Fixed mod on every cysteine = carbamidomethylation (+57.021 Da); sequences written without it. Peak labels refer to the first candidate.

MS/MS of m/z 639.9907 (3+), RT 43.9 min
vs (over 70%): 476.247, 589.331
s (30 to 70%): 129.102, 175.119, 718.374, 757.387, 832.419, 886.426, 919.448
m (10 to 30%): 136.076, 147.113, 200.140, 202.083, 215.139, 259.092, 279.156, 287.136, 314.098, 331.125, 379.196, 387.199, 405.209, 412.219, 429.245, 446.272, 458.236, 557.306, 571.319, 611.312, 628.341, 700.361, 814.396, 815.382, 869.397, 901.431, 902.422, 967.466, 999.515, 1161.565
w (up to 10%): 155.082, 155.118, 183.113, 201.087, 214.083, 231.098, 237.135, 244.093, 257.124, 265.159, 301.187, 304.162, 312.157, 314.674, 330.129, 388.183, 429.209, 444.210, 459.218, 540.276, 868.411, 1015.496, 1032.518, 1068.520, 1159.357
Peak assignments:
- y1 +R, 175.119
- y2 +E, 304.162
- y3 +T, 405.209
- y4 +A, 476.247
- y5 +L, 589.331
- y6 +E, 718.374
- y7 +N, 832.419
- y8 +S, 919.448
- b2 +KA, 200.140
- b3 +T, 301.187
- b4 +Q, 429.245
- b5 +Q, 557.306
- b5^2, 279.156
- b6 +A, 628.341
- b6^2, 314.674
- b7 +E, 757.387
- b7^2, 379.196
- b8 +Q[+0.9840], 886.426
- b9 +L, 999.515
- y2-NH3, 287.136
- y3-H2O, 387.199
- y3-NH3, 388.183
- y4-H2O, 458.236
- y4-NH3, 459.218
- y5-H2O, 571.319
- y6-H2O, 700.361
- y8-H2O, 901.431
- y8-NH3, 902.422
- b2-NH3, 183.113
- b4-NH3, 412.219
- b5-NH3, 540.276
- b6-NH3, 611.312
- b8-H2O, 868.411
- b8-NH3, 869.397
- int AE, 201.087
- int SN, 202.083
- int TE, 231.098
- int NE, 244.093
- int QQ, 257.124
- int EQ[+0.9840], 259.092
- int AEQ[+0.9840], 330.129
- int SNE, 331.125
- int ATQQ, 429.209
- int Q[+0.9840]LSN, 444.210
Ranking:
- KATQQAEQ[+0.9840]LSNELATER, 99%
Chemical formula: C78H132N24O32
Monoisotopic mass: 1916.9439 Da
Error: +3.3 ppm
Matched intensity: 79%
Bonds covered: 15 of 16
Source protein: Myosin-11 (MYH11, P35749)
Protein positions: 1761-1777
Observed mass: 1916.950 Da
Order taken from the database: K1-A2

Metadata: The specimen is from Homo sapiens. Experimental condition: clinical group: histologically normal; time: adult; material: prostate; extract: basic reversed-phase peptide fractionation; method: basic reversed-phase fractionation, LTQ Orbitrap Elite; fraction: 19. Digestion of the proteins employed trypsin. Tandem mass spectra were obtained by HCD.